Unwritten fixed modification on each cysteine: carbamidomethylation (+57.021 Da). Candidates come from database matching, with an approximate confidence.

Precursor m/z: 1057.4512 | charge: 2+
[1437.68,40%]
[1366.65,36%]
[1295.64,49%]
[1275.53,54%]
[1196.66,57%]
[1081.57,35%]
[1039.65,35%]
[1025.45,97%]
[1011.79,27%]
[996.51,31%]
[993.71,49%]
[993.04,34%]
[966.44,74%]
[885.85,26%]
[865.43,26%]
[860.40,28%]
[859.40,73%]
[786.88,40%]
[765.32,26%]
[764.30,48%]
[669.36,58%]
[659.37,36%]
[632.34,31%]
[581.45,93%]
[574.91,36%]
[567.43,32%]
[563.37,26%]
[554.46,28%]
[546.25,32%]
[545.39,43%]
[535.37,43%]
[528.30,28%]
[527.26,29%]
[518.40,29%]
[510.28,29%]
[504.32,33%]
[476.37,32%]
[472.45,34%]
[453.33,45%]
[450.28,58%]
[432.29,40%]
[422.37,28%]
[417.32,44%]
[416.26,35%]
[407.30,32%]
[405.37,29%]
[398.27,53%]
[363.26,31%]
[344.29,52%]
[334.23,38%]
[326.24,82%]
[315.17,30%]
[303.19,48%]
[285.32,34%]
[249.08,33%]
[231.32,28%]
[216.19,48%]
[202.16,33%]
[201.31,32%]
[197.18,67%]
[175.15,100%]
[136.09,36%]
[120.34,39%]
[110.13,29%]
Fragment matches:
ion	m/z
y1	175.15
y3	453.33
y4	581.45
y6	859.40
y10	1275.53
b3	315.17
b4	416.26
b5	563.37
b9	1025.45
b4-H2O	398.27
y8 2+ or b5-H2O	545.39
imm Y	136.09
y6 M+1	860.40
Sequence: ISNTFFEGEDDYDKYDR
Estimated confidence: very high, 99%
Other possibilities: -
Modified residues: none | Molecular formula: C93H128N22O35 | Mass error: -1.6 ppm | Backbone bonds with an ion: 9 of 16 | Residues whose order the peaks leave open: I1-N3, F6-E7, G8-E9, Y12-D13, Y15-D16

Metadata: Proteolysis was carried out with trypsin. Acquired on Orbitrap Fusion Lumos. Fragment tolerance: 0.5 m/z.